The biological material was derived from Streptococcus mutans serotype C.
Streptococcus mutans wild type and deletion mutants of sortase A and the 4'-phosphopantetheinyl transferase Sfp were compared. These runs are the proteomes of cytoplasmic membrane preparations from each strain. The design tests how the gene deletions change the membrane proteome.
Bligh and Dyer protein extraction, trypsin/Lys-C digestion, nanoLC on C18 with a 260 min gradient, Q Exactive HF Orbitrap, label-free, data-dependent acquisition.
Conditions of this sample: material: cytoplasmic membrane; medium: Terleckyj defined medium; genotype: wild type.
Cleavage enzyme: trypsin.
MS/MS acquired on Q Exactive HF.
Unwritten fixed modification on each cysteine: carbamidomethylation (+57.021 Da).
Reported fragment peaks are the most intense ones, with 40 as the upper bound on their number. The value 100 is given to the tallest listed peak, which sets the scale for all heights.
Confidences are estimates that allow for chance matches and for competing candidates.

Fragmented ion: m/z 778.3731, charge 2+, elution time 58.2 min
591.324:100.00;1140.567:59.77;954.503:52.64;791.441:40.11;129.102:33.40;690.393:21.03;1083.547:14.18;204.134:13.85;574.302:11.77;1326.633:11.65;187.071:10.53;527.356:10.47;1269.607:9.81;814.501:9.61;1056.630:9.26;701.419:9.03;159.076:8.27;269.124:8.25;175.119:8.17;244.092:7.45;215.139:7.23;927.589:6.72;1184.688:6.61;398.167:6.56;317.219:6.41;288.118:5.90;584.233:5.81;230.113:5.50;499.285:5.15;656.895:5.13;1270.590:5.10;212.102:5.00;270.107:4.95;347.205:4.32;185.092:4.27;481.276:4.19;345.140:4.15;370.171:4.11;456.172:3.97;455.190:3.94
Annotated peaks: 175.12 = y(1), 347.21 = y(3), 591.32 = y(5), 690.39 = y(6), 791.44 = y(7), 954.50 = y(8), 1083.55 = y(9), 1140.57 = y(10), 1269.61 = y(11), 1326.63 = y(12), 230.11 = b(3), 574.30 = y(5)-NH3, 212.10 = b(3)-H2O, 269.12 = b(4)-H2O, 398.17 = b(5)-H2O, 455.19 = b(6)-H2O, 584.23 = b(7)-H2O, 159.08 = int(TG), 187.07 = int(GE), 244.09 = int(GEG), 270.11 = int(TGE-H2O), 288.12 = int(TGE), 345.14 = int(TGEG)
Proposed sequence: GATGEGEYTVPFTAR, very strong
Chemical formula: C68H102N18O24
Calculated mass: 1554.7314 Da
Cleavages seen: 10 of 14
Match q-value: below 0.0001
Species: Streptococcus mutans
Observed mass: 1554.732 Da
Order not fixed by the main ion series: G1-T3, P11-F12, T13-A14
Probable second peptide in the scan: EIKQEIISSPLIGK [z=2] - 204.13 = y(2), 317.22 = y(3), 499.29 = b(4), 527.36 = y(5), 701.42 = y(7), 814.50 = y(8), 927.59 = y(9), 1056.63 = y(10), 1184.69 = y(11)